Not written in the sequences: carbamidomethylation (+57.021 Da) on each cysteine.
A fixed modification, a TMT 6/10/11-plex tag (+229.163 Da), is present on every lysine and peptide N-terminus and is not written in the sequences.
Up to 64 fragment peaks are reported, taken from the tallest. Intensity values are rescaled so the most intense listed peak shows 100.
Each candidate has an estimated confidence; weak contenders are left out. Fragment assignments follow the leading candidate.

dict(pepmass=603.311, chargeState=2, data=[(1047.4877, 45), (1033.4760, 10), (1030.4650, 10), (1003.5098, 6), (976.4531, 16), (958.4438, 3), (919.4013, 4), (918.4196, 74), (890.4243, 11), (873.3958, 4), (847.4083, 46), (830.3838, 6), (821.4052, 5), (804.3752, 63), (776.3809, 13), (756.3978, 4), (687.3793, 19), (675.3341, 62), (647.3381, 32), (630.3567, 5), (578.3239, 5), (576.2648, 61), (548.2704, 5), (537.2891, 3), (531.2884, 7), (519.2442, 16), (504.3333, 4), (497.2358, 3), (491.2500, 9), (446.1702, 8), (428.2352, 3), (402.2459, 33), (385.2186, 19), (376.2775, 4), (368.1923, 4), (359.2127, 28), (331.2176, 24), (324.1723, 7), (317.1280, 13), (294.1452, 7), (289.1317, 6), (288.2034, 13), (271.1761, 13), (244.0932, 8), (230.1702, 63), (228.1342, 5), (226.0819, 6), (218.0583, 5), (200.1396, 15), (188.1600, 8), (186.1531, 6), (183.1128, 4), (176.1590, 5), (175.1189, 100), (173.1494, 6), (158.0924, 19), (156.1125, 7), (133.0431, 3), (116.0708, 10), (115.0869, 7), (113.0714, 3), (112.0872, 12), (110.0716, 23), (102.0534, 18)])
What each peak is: 175.1189 [y1+] | 288.2034 [y2+] | 402.2459 [y3+] | 531.2884 [y4+] | 630.3567 [y5+] | 687.3793 [y6+] | 847.4083 [y7+] | 359.2127 [b1+] | 519.2442 [b2+] | 576.2648 [b3+] | 675.3341 [b4+] | 804.3752 [b5+] | 918.4196 [b6+] | 158.0924 [y1-NH3+] | 271.1761 [y2-NH3+] | 385.2186 [y3-NH3+] | 830.3838 [y7-NH3+] | 331.2176 [a1+] | 491.2500 [a2+] | 548.2704 [a3+] | 647.3381 [a4+] | 776.3809 [a5+] | 890.4243 [a6+] | 200.1396 [int. NI-CO] | 218.0583 [int. CG] | 226.0819 [int. EN-H2O] | 228.1342 [int. NI] | 244.0932 [int. EN] | 317.1280 [int. CGV] | 446.1702 [int. CGVE] | 102.0534 [imm(E)] | 112.0872 [imm(R-NH3)] | 133.0431 [imm(C(cam))] | 230.1702 [tag ion]
Putative IDs:
  ECGVENIR, probability 99%
Cleavages seen: 7 of 7 | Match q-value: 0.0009 | Protein match: Ferrochelatase, mitochondrial (FECH, P22830) | Location: 359-366 | Organism: Homo sapiens | Observed mass: 1204.607 Da | Residues whose order the peaks leave open: none

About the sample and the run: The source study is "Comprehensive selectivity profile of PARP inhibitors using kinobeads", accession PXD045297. Species sampled: Homo sapiens. Cleavage enzyme: trypsin.